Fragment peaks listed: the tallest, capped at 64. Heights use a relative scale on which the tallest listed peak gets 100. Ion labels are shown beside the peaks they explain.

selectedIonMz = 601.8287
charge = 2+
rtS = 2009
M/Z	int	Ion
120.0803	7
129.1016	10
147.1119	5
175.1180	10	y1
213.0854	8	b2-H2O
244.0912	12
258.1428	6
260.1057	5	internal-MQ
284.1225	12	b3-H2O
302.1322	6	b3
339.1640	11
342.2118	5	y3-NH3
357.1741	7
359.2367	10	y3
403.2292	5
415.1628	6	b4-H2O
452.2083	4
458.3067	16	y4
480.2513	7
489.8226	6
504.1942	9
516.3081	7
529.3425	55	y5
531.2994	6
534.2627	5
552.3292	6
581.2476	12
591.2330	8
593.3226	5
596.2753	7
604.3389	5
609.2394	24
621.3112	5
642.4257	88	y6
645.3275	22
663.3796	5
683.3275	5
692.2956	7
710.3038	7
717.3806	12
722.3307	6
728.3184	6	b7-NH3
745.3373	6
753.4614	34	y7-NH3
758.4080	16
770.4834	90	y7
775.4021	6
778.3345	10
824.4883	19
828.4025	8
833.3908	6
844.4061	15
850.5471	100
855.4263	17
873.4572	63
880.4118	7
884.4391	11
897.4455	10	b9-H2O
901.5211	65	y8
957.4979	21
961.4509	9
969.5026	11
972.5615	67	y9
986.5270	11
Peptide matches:
- ETAMQLAVAIR (0.99)
Mods: none | Error: -5.0 ppm | Measured neutral mass: 1201.643 Da | Residues the ladder does not order: E1-T2, A9-I10

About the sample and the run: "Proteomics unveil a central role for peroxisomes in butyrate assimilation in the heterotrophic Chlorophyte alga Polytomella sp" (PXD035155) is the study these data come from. Taxonomy: Polytomella sp. SAG 198.80. Conditions of this sample: strain: SAG 198.80; material: cells; medium: HAP medium with acetate (1 gC/L); time: exponential growth phase. Proteins were proteolysed with trypsin. The instrument in this experiment was Q Exactive HF.